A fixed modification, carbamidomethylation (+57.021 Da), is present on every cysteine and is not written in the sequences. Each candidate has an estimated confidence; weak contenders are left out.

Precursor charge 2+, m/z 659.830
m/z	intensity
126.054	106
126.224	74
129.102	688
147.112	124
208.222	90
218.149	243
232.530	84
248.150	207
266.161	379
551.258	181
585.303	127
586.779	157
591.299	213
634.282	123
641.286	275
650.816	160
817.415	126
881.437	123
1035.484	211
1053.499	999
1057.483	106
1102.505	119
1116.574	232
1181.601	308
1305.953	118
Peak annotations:
y1 +K: 147.112
y2 +A: 218.149
y5 +THE: 585.303
y9: 1053.499
y10 +K: 1181.601
y10 2+: 591.299
b2 +HK: 266.161
b9 2+: 551.258
b10 2+ +A: 586.779
y1-H2O: 129.102
y9-H2O: 1035.484
b2-H2O: 248.150
Best candidate: HKGTYFTHEAK 99%
Monoisotopic mass: 1317.6466 Da; Bonds covered: 5 of 10; Taxon: Homo sapiens; Measured neutral mass: 1317.645 Da; Order not fixed by the main ion series: G3-F6, T7-E9

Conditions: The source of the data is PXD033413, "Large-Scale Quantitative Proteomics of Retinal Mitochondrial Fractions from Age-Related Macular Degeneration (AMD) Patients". The sample is from Homo sapiens. Sample conditions: material: retinal pigment epithelium, organelle-enriched fraction; clinical group: early AMD (Minnesota Grading System stage 2). The digest was prepared with trypsin. For these measurements the instrument was Orbitrap Fusion Lumos.